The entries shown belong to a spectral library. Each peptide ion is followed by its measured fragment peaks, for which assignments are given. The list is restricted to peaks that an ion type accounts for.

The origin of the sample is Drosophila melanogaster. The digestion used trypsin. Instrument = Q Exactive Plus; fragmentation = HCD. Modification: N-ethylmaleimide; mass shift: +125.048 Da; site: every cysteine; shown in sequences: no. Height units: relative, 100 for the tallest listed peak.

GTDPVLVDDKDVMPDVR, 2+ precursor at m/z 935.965
<peaks>
274.188, 100% y2
799.417, 82% y14++
1189.553, 39% y10
1288.622, 31% y11
1597.740, 26% b15
486.268, 22% y4
583.309, 22% b6
682.378, 21% b7
1401.703, 15% y12
716.376, 15% y6
617.308, 14% y5
1385.663, 13% b13
470.225, 13% b5
1074.527, 12% y9
959.499, 11% y8
701.356, 11% y12++
175.119, 11% y1
926.956, 11% p-H2O++
831.404, 10% y7
1254.621, 10% b12
856.928, 9% y15++
197.129, 8% int. PV
1155.556, 8% b11
371.157, 7% b4
310.213, 6% int. PVL
442.229, 6% a5
565.298, 4% b6-H2O
169.134, 4% int. PV-CO
664.368, 4% b7-H2O
409.281, 4% int. PVLV
</peaks>
Conf.: very high, 99%